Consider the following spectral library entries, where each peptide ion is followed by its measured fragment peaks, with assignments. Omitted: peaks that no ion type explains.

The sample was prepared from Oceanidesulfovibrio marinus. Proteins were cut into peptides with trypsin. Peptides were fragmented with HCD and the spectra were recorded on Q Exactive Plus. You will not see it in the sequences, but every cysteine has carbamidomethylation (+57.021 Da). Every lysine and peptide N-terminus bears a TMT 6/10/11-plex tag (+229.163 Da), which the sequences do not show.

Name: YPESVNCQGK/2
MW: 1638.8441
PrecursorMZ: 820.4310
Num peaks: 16
230.17 999 tag ion
365.24 343 a_1
376.27 136 y_1
393.23 911 b_1
433.30 115 y_2
561.36 69 y_3
619.33 89 b_3
624.32 164 y_9^2
721.39 52 y_4
805.43 69 b_5
811.42 60 prec-H2O^2
811.92 179 prec-NH3^2
835.43 111 y_5
934.50 47 y_6
1021.53 103 y_7
1247.63 518 y_9
ID confidence: 0.99

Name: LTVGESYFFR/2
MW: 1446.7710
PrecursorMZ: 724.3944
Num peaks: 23
112.09 80 immonium R-NH3
120.08 888 immonium F
136.08 490 immonium Y
158.09 155 y_1-NH3
175.12 815 y_1
230.17 999 tag ion
305.16 277 y_2-NH3
315.26 327 a_1
322.19 87 y_2
343.25 591 b_1
444.30 328 b_2
452.23 80 y_3-NH3
543.37 107 b_3
715.39 167 prec-H2O^2
719.35 233 y_5
729.43 261 b_5
816.46 192 b_6
905.41 202 y_7
979.53 243 b_7
1004.49 181 y_8
1105.53 455 y_9
1126.59 167 b_8
1273.66 92 b_9
ID confidence: 0.99

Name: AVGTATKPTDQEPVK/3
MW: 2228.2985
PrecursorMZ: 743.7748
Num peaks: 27
230.17 592 tag ion
273.21 79 a_1
301.21 259 b_1
372.28 48 a_2
376.28 327 y_1
400.28 205 b_2
457.30 61 b_3
530.35 105 a_4
544.35 547 b_7^2
558.34 72 b_4
572.40 626 y_3
629.38 62 b_5
643.39 63 b_9^2
700.91 999 b_10^2
737.77 283 prec-H2O^3
750.44 63 y_9^2
764.94 105 b_11^2
800.97 55 y_10^2
811.49 49 y_5-H2O
812.47 81 y_5-NH3
829.49 384 y_5
836.49 54 y_11^2
915.52 148 y_13^2
927.52 87 b_14^2
965.06 141 y_14^2
1087.69 44 b_7
1142.63 223 y_8
ID confidence: 0.99

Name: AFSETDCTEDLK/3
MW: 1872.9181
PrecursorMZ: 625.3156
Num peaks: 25
102.06 121 immonium E
120.08 63 immonium F
133.04 171 immonium C(cam)
199.07 69 internal SE-H2O
203.10 74 internal ET-CO
213.09 51 internal ET-H2O
217.08 132 internal SE
230.17 258 tag ion
231.10 99 internal ET
301.21 75 b_1
346.12 86 internal ETD
376.27 999 y_1
448.28 155 b_2
489.36 547 y_2
517.30 57 b_3-H2O
535.31 153 b_3
604.39 604 y_3
664.35 397 b_4
715.42 71 y_4-H2O
733.43 253 y_4
747.39 48 b_5-H2O
765.40 157 b_5
834.48 119 y_5
880.42 382 b_6
1040.45 76 b_7
ID confidence: 0.99